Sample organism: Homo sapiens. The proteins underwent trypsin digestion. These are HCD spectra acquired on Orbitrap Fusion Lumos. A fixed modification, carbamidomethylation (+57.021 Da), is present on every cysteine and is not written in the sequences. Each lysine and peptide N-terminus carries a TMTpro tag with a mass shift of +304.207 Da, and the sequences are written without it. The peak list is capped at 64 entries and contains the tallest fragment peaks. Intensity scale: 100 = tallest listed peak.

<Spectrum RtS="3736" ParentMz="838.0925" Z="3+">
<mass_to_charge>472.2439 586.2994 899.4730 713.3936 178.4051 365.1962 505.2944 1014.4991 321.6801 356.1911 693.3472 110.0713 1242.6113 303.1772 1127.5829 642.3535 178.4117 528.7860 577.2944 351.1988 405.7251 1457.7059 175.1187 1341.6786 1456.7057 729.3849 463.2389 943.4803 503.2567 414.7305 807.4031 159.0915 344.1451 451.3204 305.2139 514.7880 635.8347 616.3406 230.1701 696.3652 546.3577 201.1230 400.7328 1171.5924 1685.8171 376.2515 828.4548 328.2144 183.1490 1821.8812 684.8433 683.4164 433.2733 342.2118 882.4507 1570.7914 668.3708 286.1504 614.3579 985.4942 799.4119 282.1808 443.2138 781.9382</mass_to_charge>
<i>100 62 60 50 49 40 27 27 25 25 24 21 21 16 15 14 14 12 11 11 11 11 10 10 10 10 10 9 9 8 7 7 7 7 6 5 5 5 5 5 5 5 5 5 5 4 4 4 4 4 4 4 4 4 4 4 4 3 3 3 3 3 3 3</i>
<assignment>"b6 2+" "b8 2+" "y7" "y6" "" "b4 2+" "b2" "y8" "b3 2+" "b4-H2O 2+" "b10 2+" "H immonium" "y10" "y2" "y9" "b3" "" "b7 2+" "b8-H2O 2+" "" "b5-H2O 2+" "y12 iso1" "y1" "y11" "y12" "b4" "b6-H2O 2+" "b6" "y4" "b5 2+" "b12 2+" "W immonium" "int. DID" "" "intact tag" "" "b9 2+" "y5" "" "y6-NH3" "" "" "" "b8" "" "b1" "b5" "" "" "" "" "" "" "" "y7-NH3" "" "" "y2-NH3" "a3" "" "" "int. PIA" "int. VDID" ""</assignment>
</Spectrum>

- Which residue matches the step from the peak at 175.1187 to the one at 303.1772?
  Spacing 128.0585 -> glutamine (Q), residue mass 128.0586.

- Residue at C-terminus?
  R = arginine.

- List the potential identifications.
  AEHSVDIDVDIDWPIAEQR
Probability correct: 99%
Not ruled out: -